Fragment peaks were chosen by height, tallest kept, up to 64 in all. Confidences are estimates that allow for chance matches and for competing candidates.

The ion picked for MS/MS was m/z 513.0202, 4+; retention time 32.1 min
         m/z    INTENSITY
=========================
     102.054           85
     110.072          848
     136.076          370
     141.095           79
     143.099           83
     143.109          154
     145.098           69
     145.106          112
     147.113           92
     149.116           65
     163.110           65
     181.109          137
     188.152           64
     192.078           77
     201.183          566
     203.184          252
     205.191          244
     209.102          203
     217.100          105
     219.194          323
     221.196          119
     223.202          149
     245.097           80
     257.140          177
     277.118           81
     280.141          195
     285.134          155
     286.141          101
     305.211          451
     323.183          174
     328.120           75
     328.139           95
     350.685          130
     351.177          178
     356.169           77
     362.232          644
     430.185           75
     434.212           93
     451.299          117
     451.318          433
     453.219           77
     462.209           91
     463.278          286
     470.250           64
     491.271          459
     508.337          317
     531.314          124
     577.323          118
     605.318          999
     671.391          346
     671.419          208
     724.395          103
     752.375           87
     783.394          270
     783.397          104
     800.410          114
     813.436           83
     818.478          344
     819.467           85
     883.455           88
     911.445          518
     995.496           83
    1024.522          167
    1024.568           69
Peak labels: 451.318 = y1 +K(itraq8); 508.337 = y2 +G; 671.391 = y3 +Y; 818.478 = y4 +F; 362.232 = b1 +(itraq8)-G; 491.271 = b2 +E; 605.318 = b3 +N; 752.375 = b4 +F; 463.278 = a2; 577.323 = a3; 181.109 = int AH-28; 209.102 = int AH; 257.140 = int HF-28; 277.118 = int FE; 280.141 = int AAH; 285.134 = int HF; 351.177 = int AAAH; 356.169 = int AHF; 102.054 = immonium E; 110.072 = immonium H; 136.076 = immonium Y; 305.211 = whole tag
Possible identities:
1) (itraq8)-GENFEAAAHFYGK(itraq8) | 99%
Modified residues: an iTRAQ 8-plex tag on the N-terminus and an iTRAQ 8-plex tag on K13
Formula: C80[13C]14H137N23[15N]2O26
Calculated mass: 2048.0577 Da
Error: -2.9 ppm
Cleavages seen: 8 of 12
Protein's organism: Felis catus

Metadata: Organism(s): Felis catus. Cleaved with trypsin. For these measurements the instrument was TripleTOF 5600.